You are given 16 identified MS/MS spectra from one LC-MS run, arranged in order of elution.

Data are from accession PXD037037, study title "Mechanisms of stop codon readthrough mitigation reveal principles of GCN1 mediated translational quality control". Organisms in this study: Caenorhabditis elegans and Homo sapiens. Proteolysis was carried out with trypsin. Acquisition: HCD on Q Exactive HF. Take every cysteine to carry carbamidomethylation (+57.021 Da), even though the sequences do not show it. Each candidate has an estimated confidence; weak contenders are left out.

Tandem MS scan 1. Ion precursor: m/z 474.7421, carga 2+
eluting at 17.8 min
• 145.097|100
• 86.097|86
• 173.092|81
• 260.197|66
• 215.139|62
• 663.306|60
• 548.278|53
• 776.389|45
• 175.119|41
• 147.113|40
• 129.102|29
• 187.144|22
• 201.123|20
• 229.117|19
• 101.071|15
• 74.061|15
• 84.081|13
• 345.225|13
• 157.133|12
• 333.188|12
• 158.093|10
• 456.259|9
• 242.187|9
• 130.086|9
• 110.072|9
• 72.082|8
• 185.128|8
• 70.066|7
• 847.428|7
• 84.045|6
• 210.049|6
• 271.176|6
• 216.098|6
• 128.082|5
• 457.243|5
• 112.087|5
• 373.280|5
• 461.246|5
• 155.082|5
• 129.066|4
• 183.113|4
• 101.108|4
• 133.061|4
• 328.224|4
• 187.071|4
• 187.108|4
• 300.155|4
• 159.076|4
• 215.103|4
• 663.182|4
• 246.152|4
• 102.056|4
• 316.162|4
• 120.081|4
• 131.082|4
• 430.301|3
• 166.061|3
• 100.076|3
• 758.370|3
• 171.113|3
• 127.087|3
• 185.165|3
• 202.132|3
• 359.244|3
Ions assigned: y1 +R (175.12); y3 +SA (333.19); y4 +Q (461.25); y5 +S (548.28); y6 +D (663.31); y7 +L (776.39); y8 +A (847.43); b2 +TA (173.09); y1-NH3 (158.09); y3-NH3 (316.16); b2-H2O (155.08); a1 (74.06); a2 (145.10); internal SA-CO (131.08); internal AL-CO (157.13); internal SA (159.08); internal AL (185.13); internal LD-CO (201.12); internal SQ (216.10); internal LD (229.12); internal ALD (300.16); imm(Q-NH3) (84.05); imm(L/I) (86.10); imm(Q) (101.07); imm(R-NH3) (112.09)
What it could be:
* TALDSQSAR - 99%

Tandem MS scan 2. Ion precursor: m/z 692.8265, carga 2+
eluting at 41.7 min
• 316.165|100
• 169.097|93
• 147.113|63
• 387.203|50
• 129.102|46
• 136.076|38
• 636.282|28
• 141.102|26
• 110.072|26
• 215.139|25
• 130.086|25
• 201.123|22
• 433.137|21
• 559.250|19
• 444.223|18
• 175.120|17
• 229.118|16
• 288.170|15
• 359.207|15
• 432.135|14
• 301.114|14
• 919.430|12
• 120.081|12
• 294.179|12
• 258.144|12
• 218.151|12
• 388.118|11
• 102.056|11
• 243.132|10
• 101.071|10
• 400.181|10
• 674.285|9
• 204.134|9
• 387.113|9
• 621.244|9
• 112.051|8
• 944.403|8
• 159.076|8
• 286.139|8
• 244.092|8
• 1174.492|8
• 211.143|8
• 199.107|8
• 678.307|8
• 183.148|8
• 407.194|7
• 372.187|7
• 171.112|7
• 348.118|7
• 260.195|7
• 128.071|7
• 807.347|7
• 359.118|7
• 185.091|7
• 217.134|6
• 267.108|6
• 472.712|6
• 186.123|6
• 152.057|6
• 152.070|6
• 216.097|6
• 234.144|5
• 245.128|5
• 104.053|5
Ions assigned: y1 +K (147.11); y3 +ME (407.19); y6 +AAE (678.31); y7 +E (807.35); y8 +H (944.40); y8 2+ (472.71); y10 +TE (1174.49); y11 2+ +P (636.28); b2 +LP (211.14); y1-H2O (129.10); y1-NH3 (130.09); y2-H2O (258.14); b3-H2O (294.18); a2 (183.15); imm(E) (102.06); imm(M) (104.05); imm(H) (110.07)
What it could be:
* LPTEHEAAEMEK - 99%

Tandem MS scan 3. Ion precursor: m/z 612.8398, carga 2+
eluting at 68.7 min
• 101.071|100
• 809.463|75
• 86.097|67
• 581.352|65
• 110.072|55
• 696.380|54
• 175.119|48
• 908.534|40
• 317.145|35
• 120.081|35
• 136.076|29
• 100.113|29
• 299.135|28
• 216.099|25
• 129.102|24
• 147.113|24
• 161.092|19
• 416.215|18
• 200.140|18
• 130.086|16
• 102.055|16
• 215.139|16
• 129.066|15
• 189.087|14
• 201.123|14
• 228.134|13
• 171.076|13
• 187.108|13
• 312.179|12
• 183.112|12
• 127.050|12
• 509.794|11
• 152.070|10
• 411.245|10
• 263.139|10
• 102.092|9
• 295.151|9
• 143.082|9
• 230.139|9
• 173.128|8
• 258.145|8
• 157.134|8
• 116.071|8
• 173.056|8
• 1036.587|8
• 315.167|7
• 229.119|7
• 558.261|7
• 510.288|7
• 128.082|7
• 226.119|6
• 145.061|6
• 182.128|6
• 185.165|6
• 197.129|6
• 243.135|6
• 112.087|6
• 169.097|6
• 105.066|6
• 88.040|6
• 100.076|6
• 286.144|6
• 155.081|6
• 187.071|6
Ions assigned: y1 +R (175.12); y2 +H (312.18); y3 +V (411.25); y5 +GL (581.35); y6 +D (696.38); y7 +I (809.46); y8 +V (908.53); y9 +Q (1036.59); b2 +TS (189.09); b3 +Q (317.15); b4 +V (416.22); y2-NH3 (295.15); y9-H2O 2+ (509.79); y9-NH3 2+ (510.29); b2-H2O (171.08); b3-H2O (299.14); a2 (161.09); internal DG-CO (145.06); internal DG (173.06); internal QV-CO (200.14); internal ID-CO (201.12); internal SQ (216.10); internal QV (228.13); internal ID (229.12); internal SQV (315.17); imm(L/I) (86.10); imm(D) (88.04); imm(Q) (101.07); imm(H) (110.07); imm(R-NH3) (112.09)
What it could be:
* TSQVIDGLVHR - 99%

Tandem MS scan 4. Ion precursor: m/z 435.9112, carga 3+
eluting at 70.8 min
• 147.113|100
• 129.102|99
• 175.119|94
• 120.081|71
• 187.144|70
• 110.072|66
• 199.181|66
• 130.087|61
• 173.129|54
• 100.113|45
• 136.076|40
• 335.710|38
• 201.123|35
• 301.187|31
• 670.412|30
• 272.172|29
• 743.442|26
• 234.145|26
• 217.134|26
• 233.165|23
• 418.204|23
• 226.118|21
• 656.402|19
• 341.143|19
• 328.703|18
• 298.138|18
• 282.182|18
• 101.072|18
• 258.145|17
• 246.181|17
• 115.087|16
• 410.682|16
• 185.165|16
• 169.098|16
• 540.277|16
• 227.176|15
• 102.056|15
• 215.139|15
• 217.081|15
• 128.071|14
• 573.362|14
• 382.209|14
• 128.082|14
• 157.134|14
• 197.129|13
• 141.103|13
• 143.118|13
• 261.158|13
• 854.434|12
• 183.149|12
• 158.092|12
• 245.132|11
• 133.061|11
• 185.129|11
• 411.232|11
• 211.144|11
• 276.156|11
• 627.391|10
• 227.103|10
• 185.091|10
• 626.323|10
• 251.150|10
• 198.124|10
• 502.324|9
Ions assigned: y1 +K (147.11); y5 (626.32); y7 +DL (854.43); y9 2+ +PQ (540.28); b2 +IL (227.18); y1-H2O (129.10); y1-NH3 (130.09); a2 (199.18); internal PQD (341.14); imm(Q) (101.07); imm(H) (110.07)
What it could be:
* ILPQDLHDNLK - 90%

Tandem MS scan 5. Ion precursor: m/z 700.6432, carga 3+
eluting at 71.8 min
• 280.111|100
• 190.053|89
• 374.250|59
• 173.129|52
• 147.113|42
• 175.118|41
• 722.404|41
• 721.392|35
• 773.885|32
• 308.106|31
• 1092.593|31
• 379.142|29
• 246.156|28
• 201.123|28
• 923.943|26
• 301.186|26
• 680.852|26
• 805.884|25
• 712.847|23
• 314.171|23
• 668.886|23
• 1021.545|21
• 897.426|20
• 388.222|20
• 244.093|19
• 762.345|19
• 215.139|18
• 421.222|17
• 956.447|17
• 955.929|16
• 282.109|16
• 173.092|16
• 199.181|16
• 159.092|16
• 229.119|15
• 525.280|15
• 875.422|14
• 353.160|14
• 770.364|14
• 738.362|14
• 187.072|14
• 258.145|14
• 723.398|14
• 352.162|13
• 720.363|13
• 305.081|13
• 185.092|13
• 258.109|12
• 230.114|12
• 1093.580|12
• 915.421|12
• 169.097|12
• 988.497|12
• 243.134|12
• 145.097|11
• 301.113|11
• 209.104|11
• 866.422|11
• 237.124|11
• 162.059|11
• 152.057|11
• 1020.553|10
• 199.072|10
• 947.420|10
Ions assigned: y1 +K (147.11); y3 +AR (374.25); y12 2+ (712.85); y13 2+ +D (770.36); y14 2+ +A (805.88); y17 2+ +DGQ (955.93); b1 +[+42.0106]-M[+15.9949] (190.05); b2 +D (305.08); y12-CH4SO 2+ (680.85); y13-CH4SO 2+ (738.36); y14-CH4SO 2+ (773.89); y17-CH4SO 2+ (923.94); y17-NH3 2+ (947.42); a1 (162.06); internal ADG (244.09); internal DGQ (301.11)
What it could be:
* [+42.0106]-M[+15.9949]DGQADGM[+15.9949]FIDRAEDARK - 90%

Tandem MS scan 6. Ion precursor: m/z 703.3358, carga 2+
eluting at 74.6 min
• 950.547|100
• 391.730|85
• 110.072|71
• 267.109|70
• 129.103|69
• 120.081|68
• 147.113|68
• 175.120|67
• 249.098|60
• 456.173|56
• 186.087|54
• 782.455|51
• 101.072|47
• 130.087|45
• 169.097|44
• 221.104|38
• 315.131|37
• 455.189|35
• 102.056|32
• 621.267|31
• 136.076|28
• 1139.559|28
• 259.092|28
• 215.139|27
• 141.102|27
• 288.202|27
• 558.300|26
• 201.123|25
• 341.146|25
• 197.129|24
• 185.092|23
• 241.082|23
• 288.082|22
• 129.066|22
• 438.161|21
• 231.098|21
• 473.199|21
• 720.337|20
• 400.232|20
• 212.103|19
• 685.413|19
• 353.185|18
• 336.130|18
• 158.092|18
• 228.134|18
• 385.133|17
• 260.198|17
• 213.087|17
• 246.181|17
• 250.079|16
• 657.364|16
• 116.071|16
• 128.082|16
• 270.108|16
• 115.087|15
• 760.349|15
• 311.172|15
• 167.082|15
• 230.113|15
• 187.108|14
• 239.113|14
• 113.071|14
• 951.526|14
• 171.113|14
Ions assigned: y1 +K (147.11); y2 +I (260.20); y10 (1139.56); b2 +EH (267.11); b4 +ST (455.19); y1-H2O (129.10); y1-NH3 (130.09); b2-H2O (249.10); b3-H2O (336.13); a1 (102.06); a2 (239.11); imm(H) (110.07); imm(F) (120.08)
What it could be:
* EHSTDDSLNFIK - 90%

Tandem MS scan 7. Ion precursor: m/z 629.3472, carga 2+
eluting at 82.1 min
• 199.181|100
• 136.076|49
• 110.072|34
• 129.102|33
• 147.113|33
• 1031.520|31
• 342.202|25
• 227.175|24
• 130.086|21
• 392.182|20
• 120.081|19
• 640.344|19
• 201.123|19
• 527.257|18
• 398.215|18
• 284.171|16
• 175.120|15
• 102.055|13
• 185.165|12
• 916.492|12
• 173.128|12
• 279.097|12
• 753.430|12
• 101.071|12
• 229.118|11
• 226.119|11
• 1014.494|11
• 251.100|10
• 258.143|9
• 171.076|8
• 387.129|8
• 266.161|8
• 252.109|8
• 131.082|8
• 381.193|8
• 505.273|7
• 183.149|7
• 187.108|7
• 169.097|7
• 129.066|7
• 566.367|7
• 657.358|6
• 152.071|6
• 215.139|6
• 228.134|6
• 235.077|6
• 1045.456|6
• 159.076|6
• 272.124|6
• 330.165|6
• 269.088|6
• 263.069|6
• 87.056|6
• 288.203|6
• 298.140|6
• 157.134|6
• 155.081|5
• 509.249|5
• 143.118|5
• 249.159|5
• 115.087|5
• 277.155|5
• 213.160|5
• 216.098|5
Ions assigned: y1 +K (147.11); y2 +H (284.17); y3 +N (398.22); y4 +E (527.26); y5 +I (640.34); y6 +L (753.43); y7 +Y (916.49); y8 +D (1031.52); b2 +II (227.18); b3 +D (342.20); y1-H2O (129.10); y1-NH3 (130.09); y2-H2O (266.16); y4-H2O (509.25); y8-NH3 (1014.49); a2 (199.18); internal ID-CO (201.12); internal ID (229.12); internal YL-CO (249.16); internal DY-CO (251.10); internal NH (252.11); internal YL (277.16); internal DY (279.10); internal IDY (392.18); imm(N) (87.06); imm(E) (102.06); imm(H) (110.07); imm(Y) (136.08)
What it could be:
* IIDYLIENHK - 99%

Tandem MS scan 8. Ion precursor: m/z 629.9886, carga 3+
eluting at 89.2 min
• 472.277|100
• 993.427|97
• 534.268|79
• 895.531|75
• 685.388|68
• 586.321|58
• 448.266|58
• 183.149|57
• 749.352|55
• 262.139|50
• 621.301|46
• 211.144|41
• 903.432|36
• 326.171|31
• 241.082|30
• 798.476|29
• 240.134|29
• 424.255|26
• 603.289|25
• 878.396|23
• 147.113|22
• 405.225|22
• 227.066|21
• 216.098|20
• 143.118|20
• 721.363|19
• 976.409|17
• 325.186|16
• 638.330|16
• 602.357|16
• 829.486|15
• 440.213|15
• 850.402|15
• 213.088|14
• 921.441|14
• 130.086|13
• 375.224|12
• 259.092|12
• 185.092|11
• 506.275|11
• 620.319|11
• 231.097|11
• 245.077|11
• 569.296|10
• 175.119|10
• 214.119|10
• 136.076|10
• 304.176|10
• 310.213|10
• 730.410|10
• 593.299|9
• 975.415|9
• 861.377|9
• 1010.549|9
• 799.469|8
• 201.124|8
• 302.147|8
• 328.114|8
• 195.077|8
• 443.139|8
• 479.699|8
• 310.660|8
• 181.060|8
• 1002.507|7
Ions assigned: y1 +K (147.11); y2 +D (262.14); y3 +I (375.22); y4 +P (472.28); y5 +N (586.32); y6 +V (685.39); y7 +L (798.48); y8 +P (895.53); y8 2+ (448.27); y9 +D (1010.55); b2 +RF (304.18); b3 +T (405.23); b4 +E (534.27); b5 +S (621.30); b6 +Q (749.35); b7 +E (878.40); b8 +D (993.43); y1-NH3 (130.09); y5-NH3 (569.30); b5-H2O (603.29); b5-H2O 2+ (302.15); b7-NH3 (861.38); b8-H2O (975.42); b8-NH3 (976.41); a4 (506.28); a6 (721.36); a7 (850.40); internal PL-CO (183.15); internal DP-CO (185.09); internal PL (211.14); internal DP (213.09); internal VN (214.12); internal SQ (216.10); internal ED-H2O (227.07); internal TE (231.10); internal ED (245.08); internal PLV (310.21); internal NPI (325.19); internal DPL (326.17); internal PLVN (424.26); internal NPID (440.21)
What it could be:
* RFTESQEDPLVNPIDK - 99%

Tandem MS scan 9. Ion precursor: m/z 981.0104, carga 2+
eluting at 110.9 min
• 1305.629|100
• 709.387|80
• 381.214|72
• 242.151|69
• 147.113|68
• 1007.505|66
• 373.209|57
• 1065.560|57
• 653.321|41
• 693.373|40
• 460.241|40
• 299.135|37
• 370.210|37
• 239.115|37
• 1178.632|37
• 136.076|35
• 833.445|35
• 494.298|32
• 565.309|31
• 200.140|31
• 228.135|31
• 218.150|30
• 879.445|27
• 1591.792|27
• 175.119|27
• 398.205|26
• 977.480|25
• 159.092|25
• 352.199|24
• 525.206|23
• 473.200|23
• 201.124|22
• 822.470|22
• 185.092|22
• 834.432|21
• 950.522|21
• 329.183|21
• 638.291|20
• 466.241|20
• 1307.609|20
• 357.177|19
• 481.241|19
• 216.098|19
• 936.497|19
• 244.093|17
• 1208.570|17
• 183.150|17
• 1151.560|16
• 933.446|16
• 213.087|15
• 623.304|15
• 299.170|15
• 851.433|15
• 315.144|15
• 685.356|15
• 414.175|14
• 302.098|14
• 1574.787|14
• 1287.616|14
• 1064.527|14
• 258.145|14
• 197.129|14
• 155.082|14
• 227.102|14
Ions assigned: y1 +K (147.11); y2 +A (218.15); y3 +Y (381.21); y4 +I (494.30); y6 +SQ (709.39); y7 +I (822.47); y8 +Q (950.52); y9 +D (1065.56); y10 +I (1178.63); y14 (1591.79); b3 +GAI (242.15); b4 +Q (370.21); y2-H2O (200.14); y2-NH3 (201.12); y14-NH3 (1574.79); y15-H2O 2+ (851.43); b4-H2O (352.20); b7-NH3 (638.29); b9-NH3 (879.45); internal IQG (299.17); internal QIS (329.18); internal QID (357.18); internal QGNN (414.18); imm(Y) (136.08)
What it could be:
* GAIQGNNQIDQISQIYAK - 99%

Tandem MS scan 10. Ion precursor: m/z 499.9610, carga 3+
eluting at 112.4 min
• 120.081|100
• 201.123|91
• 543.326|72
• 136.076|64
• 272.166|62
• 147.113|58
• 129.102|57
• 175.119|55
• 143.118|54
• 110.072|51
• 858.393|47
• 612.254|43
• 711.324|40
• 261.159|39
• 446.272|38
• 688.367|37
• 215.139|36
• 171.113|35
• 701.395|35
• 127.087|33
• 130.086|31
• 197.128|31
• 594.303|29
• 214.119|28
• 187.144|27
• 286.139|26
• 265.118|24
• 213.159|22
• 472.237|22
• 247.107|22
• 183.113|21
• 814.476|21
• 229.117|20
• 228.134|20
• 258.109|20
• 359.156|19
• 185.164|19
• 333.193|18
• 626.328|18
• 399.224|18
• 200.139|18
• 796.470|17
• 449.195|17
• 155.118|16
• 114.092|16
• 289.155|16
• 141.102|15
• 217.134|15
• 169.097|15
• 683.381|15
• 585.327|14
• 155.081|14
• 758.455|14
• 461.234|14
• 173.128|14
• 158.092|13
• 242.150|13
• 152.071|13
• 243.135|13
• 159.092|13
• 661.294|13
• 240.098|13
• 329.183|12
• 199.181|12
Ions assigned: y1 +R (175.12); y4 +GIT (446.27); y5 +P (543.33); y5 2+ (272.17); y7 +GT (701.40); y8 +I (814.48); b2 +LT (215.14); b4 +EQ (472.24); b5 +I (585.33); y1-NH3 (158.09); y7-H2O (683.38); y8-H2O (796.47); y8-NH3 2+ (399.22); b2-H2O (197.13); a2 (187.14); internal TEQ (359.16)
What it could be:
* LTEQIVIGTPGITR - 99%

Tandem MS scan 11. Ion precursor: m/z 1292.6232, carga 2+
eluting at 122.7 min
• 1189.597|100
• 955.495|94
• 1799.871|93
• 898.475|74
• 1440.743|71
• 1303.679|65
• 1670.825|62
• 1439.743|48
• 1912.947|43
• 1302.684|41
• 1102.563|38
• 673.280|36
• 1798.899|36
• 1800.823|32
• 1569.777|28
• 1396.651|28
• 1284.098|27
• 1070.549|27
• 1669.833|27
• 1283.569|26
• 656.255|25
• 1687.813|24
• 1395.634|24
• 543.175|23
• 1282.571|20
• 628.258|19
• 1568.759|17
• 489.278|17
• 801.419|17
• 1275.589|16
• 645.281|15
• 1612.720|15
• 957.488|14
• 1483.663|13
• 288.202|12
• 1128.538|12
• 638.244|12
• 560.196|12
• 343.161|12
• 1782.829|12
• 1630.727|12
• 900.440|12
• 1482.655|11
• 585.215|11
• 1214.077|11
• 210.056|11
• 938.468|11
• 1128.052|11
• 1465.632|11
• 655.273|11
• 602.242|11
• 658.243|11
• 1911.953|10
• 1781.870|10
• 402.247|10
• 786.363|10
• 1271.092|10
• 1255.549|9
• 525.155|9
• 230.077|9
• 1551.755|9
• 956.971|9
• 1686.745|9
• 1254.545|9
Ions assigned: y2 +IR (288.20); y3 +N (402.25); y4 +S (489.28); y7 +PTN (801.42); y8 +P (898.48); y9 +G (955.50); y10 +F (1102.56); y11 +S (1189.60); y12 +L (1302.68); y13 +H (1439.74); y15 +TE (1669.83); y17 +IE (1911.95); b6 (560.20); b7 +L (673.28); b8 +I (786.36); b12 (1282.57); b13 +L (1395.63); b14 +S (1482.66); b16 +FG (1686.75); y9-NH3 (938.47); y14-NH3 (1551.76); b6-NH3 (543.18); b7-H2O (655.27); b7-NH3 (656.26); b14-NH3 (1465.63); b15-NH3 (1612.72); a7 (645.28); parent-NH3 2+ (1284.10); internal DN (230.08); internal DNL (343.16); b12 isotope (1283.57); y12 isotope (1303.68); y13 isotope (1440.74); b14 isotope (1483.66)
What it could be:
* ASGDDNLIETEHLSFGPPTNSNIR - 99%

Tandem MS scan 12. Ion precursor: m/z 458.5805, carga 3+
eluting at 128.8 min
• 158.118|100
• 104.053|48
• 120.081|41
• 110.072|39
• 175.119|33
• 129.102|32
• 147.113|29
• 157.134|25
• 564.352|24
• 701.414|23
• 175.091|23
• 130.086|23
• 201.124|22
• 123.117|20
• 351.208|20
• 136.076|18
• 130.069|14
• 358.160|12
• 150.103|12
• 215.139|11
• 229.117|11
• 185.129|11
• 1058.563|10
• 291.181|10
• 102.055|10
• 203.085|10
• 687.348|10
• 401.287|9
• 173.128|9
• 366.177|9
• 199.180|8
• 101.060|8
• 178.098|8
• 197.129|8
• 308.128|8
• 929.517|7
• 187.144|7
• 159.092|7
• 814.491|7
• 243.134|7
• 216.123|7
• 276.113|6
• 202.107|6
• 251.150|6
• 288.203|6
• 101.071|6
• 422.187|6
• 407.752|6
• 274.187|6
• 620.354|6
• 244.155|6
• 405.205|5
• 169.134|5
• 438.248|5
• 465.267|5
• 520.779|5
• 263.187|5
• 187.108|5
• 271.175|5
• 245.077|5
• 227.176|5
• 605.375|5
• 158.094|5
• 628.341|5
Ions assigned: y1 +R (175.12); y2 +I (288.20); y3 +L (401.29); y4 +Y (564.35); y5 +H (701.41); y5 2+ (351.21); y6 +I (814.49); y6 2+ (407.75); y7 +D (929.52); y7 2+ (465.27); y8 +E (1058.56); b2 +MA (203.09); y1-NH3 (158.09); y2-NH3 (271.18); y8-H2O 2+ (520.78); a2 (175.09); internal LED (358.16); internal DIH (366.18); imm(E) (102.06); imm(M) (104.05); imm(H) (110.07); imm(Y) (136.08)
What it could be:
* MALEDIHYLIR - 99%

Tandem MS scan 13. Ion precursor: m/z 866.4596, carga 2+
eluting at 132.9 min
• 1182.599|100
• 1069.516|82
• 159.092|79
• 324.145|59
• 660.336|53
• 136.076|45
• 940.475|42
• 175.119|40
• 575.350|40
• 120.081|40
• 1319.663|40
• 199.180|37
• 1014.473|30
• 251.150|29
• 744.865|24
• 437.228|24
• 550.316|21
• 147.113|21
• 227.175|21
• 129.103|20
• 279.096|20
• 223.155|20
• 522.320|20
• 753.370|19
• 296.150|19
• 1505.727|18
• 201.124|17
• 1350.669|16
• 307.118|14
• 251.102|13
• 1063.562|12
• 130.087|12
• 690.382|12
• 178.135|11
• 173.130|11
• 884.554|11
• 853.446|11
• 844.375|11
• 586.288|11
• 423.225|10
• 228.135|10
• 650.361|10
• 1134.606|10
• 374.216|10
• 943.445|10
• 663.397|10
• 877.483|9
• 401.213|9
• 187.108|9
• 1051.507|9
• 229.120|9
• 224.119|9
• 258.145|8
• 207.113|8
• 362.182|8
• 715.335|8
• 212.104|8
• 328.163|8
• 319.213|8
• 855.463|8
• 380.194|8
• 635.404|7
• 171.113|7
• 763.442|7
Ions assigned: y1 +R (175.12); y5 (575.35); y6 +D (690.38); y7 +Y (853.45); y8 +S (940.48); y9 +E (1069.52); y10 +L (1182.60); y11 +H (1319.66); y11 2+ (660.34); y12 +W (1505.73); y12 2+ (753.37); b2 +LI (227.18); b4 +WH (550.32); b5 +L (663.40); y9-H2O (1051.51); y12-NH3 2+ (744.87); a2 (199.18); a4 (522.32); a5 (635.40); internal VT-CO (173.13); internal VT (201.12); internal HL-CO (223.16); internal SY (251.10); internal HL (251.15); internal WH-CO (296.15); internal WH (324.15); internal HLE-H2O (362.18); internal HLE (380.19); internal IWH (437.23); imm(Y) (136.08); imm(W) (159.09)
What it could be:
* LIWHLESYDVTSIR - 99%
Probably co-isolated: YDINNVAVEEYFEK, charge 2, m/z 866.91; its peaks: y1 (147.11); b2 (279.10); y3 (423.23); y4 (586.29); y5 (715.34); y6 (844.38); y7 (943.45); y8 (1014.47)

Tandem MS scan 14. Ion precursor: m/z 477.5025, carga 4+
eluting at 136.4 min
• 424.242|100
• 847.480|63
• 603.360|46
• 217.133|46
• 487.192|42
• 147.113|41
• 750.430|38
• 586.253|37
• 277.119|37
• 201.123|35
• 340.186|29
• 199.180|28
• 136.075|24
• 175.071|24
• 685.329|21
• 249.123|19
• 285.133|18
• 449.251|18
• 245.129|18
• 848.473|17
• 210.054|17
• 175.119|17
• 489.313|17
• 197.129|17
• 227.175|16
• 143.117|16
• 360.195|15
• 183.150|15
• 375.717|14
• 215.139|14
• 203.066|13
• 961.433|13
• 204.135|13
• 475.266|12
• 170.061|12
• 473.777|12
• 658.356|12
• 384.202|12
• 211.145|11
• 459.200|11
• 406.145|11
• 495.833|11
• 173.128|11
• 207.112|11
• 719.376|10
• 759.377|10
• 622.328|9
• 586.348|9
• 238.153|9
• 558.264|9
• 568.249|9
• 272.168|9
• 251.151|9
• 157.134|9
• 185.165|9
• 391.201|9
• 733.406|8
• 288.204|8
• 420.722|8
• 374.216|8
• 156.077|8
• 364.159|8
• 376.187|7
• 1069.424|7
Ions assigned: y1 +K (147.11); y4 +SVR (489.31); y5 +N (603.36); y6 +F (750.43); y6 2+ (375.72); y7 +P (847.48); y7 2+ (424.24); y8 2+ +V (473.78); b2 +DS (203.07); b4 +FH (487.19); b5 +V (586.25); b6 +V (685.33); b8 +FE (961.43); y6-NH3 (733.41); b5-H2O (568.25); a2 (175.07); a4 (459.20); a5 (558.26); internal VP (197.13); internal PF-CO (217.13); internal PF (245.13); internal FE-CO (249.12); internal FE (277.12); internal FH (285.13); internal VFE (376.19); internal FHV (384.20)
What it could be:
* DSFHVVFEVPFNSVRK - 99%

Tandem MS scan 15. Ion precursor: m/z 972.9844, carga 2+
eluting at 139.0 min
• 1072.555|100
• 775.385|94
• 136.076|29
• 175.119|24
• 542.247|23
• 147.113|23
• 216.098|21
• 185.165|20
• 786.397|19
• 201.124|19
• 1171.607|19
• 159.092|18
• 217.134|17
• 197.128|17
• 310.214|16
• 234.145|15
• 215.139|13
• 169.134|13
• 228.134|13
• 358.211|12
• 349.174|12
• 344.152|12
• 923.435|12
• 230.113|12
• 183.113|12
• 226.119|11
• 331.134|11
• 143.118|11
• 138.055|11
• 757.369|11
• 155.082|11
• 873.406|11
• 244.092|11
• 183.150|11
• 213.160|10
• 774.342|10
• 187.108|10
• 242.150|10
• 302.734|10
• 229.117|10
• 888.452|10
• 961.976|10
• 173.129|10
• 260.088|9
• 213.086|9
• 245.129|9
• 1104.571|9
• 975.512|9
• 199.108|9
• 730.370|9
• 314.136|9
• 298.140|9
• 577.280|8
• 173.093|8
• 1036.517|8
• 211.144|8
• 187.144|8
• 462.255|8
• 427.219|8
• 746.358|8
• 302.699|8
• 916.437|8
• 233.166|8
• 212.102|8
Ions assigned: y1 +K (147.11); y2 +S (234.15); y3 +D (349.17); y4 +I (462.26); y5 +D (577.28); y7 +PT (775.39); y9 +SI (975.51); y10 +P (1072.56); y11 +V (1171.61); y18 2+ (916.44); b2 +LS (201.12); b8 (774.34); b9 +V (873.41); y7-H2O (757.37); b2-H2O (183.11); b3-H2O (298.14); a2 (173.13); internal VP-CO (169.13); internal IP-CO (183.15); internal VP (197.13); internal PT (199.11); internal IP (211.14); internal GAS (216.10); internal DI (229.12); internal DGA (244.09); internal SDG (260.09); internal PTD (314.14); internal IPTD (427.22); internal PTDID (542.25); imm(W) (159.09)
What it could be:
* LSDGASGWVPSIPTDIDSK - 99%

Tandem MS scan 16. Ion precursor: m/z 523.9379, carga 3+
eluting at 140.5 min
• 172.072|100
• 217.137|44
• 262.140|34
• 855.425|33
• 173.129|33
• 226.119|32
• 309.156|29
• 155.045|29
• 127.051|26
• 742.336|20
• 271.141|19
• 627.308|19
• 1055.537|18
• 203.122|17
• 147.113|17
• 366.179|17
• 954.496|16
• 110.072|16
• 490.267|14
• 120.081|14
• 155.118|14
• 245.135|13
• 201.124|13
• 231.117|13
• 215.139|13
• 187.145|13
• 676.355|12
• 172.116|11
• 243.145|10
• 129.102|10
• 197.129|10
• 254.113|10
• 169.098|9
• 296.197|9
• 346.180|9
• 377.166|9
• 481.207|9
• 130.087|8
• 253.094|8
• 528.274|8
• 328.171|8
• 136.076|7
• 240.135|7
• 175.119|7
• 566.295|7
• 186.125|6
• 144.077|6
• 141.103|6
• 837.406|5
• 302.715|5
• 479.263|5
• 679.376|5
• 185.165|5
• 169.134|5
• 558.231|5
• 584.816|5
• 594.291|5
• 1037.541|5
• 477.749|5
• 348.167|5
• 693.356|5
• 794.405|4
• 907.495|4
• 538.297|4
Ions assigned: y1 +K (147.11); y2 +D (262.14); y3 +D (377.17); y5 +HI (627.31); y6 +D (742.34); y7 +L (855.43); y8 +V (954.50); y8 2+ (477.75); y9 +T (1055.54); y9 2+ (528.27); y10 2+ +L (584.82); b2 +GN (172.07); b3 +V (271.14); y1-H2O (129.10); y1-NH3 (130.09); y7-H2O (837.41); b2-NH3 (155.05); b3-NH3 (254.11); a2 (144.08); a3 (243.15); internal TV-CO (173.13); internal LT-CO (187.15); internal LT-H2O (197.13); internal TV (201.12); internal VM-CO (203.12); internal LT (215.14); internal VM (231.12); internal DH (253.09); internal MLT-H2O (328.17); internal MLT (346.18); internal LDH (366.18); internal LDHI (479.26); internal DHID (481.21); imm(H) (110.07)
What it could be:
* GNVMLTVLDHIDDK - 99%